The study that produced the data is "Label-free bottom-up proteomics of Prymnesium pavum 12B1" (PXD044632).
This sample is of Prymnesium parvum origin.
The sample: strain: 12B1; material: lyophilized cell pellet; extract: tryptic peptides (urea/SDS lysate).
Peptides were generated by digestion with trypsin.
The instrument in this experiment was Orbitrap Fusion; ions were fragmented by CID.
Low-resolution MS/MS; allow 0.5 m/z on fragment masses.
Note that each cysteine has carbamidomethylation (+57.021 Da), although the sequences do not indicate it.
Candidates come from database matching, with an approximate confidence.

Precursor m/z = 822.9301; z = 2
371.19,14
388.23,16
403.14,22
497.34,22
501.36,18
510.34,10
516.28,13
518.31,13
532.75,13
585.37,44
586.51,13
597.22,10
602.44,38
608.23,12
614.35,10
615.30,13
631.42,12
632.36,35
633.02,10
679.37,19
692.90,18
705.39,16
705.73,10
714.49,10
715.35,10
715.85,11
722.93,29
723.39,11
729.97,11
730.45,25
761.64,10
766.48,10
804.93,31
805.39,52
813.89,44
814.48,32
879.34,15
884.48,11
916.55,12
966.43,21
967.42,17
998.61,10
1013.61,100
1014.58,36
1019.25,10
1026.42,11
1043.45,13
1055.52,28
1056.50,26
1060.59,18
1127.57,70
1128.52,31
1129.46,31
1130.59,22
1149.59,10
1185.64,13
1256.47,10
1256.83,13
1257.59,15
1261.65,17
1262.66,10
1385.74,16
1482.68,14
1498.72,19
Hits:
* VTSTENPWQTLQIK (confidence 0.99)
Share of listed intensity explained: 51%
Source protein: Chromatin-remodeling complex ATPase (AB1Y20_006563, A0AB34IYG2)
Residues: 1014-1027
Observed mass: 1643.846 Da
Order not fixed by the main ion series: V1-T2
Ions assigned:
mz,ion
371.19,b4-H2O
388.23,y3
501.36,y4
518.31,b5
585.37,y5-NH3
586.51,y5-NH3+i
602.44,y5
614.35,b6-H2O
615.30,b6-NH3
632.36,b6
679.37,y11²⁺
722.93,y12²⁺
730.45,y6
813.89,precursor-H2O²⁺
916.55,y7
1013.61,y8
1014.58,y8+i
1026.42,b9-NH3
1043.45,b9
1127.57,y9
1128.52,y9+i
1256.83,y10
1257.59,b11
1385.74,b12
1498.72,b13